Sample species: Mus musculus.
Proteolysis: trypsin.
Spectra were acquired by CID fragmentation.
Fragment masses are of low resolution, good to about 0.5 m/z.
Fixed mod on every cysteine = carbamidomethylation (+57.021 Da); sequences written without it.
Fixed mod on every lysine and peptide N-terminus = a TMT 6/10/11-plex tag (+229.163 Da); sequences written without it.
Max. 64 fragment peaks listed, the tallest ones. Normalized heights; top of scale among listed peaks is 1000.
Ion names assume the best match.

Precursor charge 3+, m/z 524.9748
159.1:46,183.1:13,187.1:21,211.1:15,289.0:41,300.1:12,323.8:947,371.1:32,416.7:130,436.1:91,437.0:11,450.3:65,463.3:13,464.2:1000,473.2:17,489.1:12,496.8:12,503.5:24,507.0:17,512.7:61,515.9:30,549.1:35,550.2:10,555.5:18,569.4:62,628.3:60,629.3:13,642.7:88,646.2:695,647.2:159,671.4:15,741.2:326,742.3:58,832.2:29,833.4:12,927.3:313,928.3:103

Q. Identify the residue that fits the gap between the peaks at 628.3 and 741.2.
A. Gap of 112.9 observed, consistent with residue mass 113.1 for leucine or isoleucine (L/I).

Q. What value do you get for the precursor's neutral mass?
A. Taking the proton mass 1.00728 off the m/z and then multiplying by 3 gives 1571.903 Da.

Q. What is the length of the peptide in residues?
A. 12 residues long.

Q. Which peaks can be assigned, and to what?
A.
289.0,y(3) +GGR
436.1,y(4) +F
549.1,y(5) +L
646.2,y(6) +P
323.8,y(6)²⁺
832.2,y(7) +W
416.7,y(7)²⁺
628.3,b(4)
741.2,b(5) +L
371.1,b(5)²⁺
927.3,b(6) +W
464.2,b(6)²⁺
512.7,b(7)²⁺ +P
569.4,b(8)²⁺ +L
642.7,b(9)²⁺ +F
159.1,imm W
437.0,y(4) M+1
550.2,y(5) M+1
629.3,b(4) M+1
647.2,y(6) M+1
742.3,b(5) M+1
928.3,b(6) M+1

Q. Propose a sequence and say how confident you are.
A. VLGELWPLFGGR [99%]

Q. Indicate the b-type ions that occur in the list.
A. b4, b5, b6, b7, b8 and b9.

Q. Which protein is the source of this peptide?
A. ATP-binding cassette sub-family D member 3 (Abcd3, P55096), residues 485 to 496.

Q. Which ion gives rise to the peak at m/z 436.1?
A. The ion at m/z 436.1 is y(4), corresponding to the last 4 residues (FGGR), charge 1+.